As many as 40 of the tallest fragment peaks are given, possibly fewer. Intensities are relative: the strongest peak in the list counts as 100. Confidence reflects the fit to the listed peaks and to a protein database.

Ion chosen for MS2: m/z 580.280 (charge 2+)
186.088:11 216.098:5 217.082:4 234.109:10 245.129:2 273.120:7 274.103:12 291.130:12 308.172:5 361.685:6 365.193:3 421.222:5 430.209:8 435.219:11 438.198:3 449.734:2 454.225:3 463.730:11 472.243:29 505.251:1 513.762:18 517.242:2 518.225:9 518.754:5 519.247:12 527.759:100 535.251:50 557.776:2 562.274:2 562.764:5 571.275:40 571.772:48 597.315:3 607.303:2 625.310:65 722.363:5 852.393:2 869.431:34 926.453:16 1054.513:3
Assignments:
234.11 y2 +QS
291.13 y3 +G
438.20 y4 +F
535.25 y5 +P
852.39 y8 +GPY
308.17 b3 +GLH
365.19 b4 +G
625.31 b6 +PY
722.36 b7 +P
361.69 b7++
869.43 b8 +F
435.22 b8++
926.45 b9 +G
463.73 b9++
1054.51 b10 +Q
527.76 b10++
216.10 y2-H2O
217.08 y2-NH3
273.12 y3-H2O
274.10 y3-NH3
517.24 y5-H2O
518.23 y5-NH3
607.30 b6-H2O
518.75 b10-H2O++
519.25 b10-NH3++
597.32 a6
571.28 prec-H2O++
571.77 prec-NH3++
186.09 internal GQ
245.13 internal PF
430.21 internal PFGQ
Likeliest peptide: GLHGPYPFGQS
Confidence: 0.99
Other possibilities: -
Mods: none
Elemental formula: C54H74N14O15
Calculated mass: 1158.5458 Da
Explained intensity: 88%
Cleavages seen: 7 of 10
Order taken from the database: G1-H3, P5-Y6

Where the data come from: Fragmentation was carried out by HCD. The sample consists of synthetic peptides.